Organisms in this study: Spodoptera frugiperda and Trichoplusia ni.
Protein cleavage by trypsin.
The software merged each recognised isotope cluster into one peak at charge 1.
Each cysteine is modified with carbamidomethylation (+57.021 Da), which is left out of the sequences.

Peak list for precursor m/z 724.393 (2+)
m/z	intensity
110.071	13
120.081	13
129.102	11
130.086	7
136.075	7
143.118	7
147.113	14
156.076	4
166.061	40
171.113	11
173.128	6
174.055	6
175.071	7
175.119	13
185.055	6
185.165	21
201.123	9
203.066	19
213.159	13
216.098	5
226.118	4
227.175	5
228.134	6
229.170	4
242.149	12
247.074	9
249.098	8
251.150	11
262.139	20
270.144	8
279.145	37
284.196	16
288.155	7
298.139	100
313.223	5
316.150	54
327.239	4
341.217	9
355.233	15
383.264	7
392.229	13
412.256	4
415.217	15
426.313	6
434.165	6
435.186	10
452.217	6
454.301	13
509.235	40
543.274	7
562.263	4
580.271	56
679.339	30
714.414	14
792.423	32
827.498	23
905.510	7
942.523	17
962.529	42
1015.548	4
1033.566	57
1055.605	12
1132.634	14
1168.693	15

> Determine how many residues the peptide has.
It contains 14 residues.

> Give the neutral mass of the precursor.
In daltons, 1446.771, from (m/z − 1.00728) × 2.

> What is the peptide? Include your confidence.
DSLVAGILVAGW(kyn)DK
Match probability: 0.90

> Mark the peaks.
129.102: y1-H2O | 130.086: y1-NH3 | 143.118: internal-VA-CO | 147.113: y1 | 171.113: internal-VA | 173.128: internal-SL-CO | 175.071: a2 | 185.055: b2-H2O | 185.165: internal-LV-CO | 201.123: internal-SL | 203.066: b2 | 213.159: internal-LV | 227.175: internal-IL | 228.134: internal-VAG | 242.149: internal-AGI | 262.139: y2 | 284.196: internal-LVA | 288.155: a3 | 298.139: b3-H2O | 316.150: b3 | 341.217: internal-LVAG | 355.233: internal-AGIL | 383.264: internal-GILV | 415.217: b4 | 434.165: internal-AGW(kyn)D | 435.186: y3-NH3 | 452.217: y3 | 509.235: y4 | 543.274: b6 | 562.263: y5-H2O | 580.271: y5 | 679.339: y6 | 792.423: y7 | 905.510: y8 | 962.529: y9 | 1015.548: y10-H2O | 1033.566: y10 | 1132.634: y11

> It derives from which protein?
proteasome endopeptidase complex (LOC118263013, A0A2H1VFD5, Spodoptera frugiperda), residues 117 to 130; it is shared, with other genes numbering 1.

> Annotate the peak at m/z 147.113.
m/z 147.113 is labelled y1, which refers to the last residue (K), charge 1+.